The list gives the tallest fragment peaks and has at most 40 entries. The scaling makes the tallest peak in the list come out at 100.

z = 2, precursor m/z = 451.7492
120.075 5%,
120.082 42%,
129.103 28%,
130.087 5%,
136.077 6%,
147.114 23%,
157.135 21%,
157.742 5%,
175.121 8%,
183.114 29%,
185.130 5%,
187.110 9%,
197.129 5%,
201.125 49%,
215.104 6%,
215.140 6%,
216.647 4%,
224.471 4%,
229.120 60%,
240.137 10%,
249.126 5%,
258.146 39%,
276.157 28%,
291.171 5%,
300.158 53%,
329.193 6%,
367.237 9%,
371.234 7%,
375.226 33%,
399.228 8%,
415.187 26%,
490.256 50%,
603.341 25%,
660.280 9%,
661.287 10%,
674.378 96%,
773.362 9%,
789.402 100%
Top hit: LDAIN(+0.98)VEK
Match probability: 0.99
Other possibilities: none found
Modified residues: deamidation on N5; Formula: C39H67N9O15; Intensity explained: 78%; Bonds covered: 7 of 7; Source protein: Geranylgeranyl transferase type-2 subunit beta (RABGGTB, P53611); Residues: 159-166; Species: Homo sapiens; Precursor neutral mass: 901.484 Da
Fragment matches:
120.075 5% = ?,
120.082 42% = ?,
129.103 28% = y1-H2O,
130.087 5% = y1-NH3,
136.077 6% = ?,
147.114 23% = y1,
157.135 21% = int. AI-CO,
157.742 5% = ?,
175.121 8% = ?,
183.114 29% = ?,
185.130 5% = int. AI,
187.110 9% = int. N(+0.98)V-CO,
197.129 5% = ?,
201.125 49% = a2,
215.104 6% = int. N(+0.98)V,
215.140 6% = ?,
216.647 4% = ?,
224.471 4% = ?,
229.120 60% = b2,
240.137 10% = ?,
249.126 5% = ?,
258.146 39% = y2-H2O,
276.157 28% = y2,
291.171 5% = ?,
300.158 53% = b3,
329.193 6% = ?,
367.237 9% = ?,
371.234 7% = ?,
375.226 33% = y3,
399.228 8% = int. AIN(+0.98)V,
415.187 26% = int. DAIN(+0.98),
490.256 50% = y4,
603.341 25% = y5,
660.280 9% = ?,
661.287 10% = ?,
674.378 96% = y6,
773.362 9% = ?,
789.402 100% = y7

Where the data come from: This one is from Homo sapiens. The digestion used trypsin. The method of fragmentation was HCD.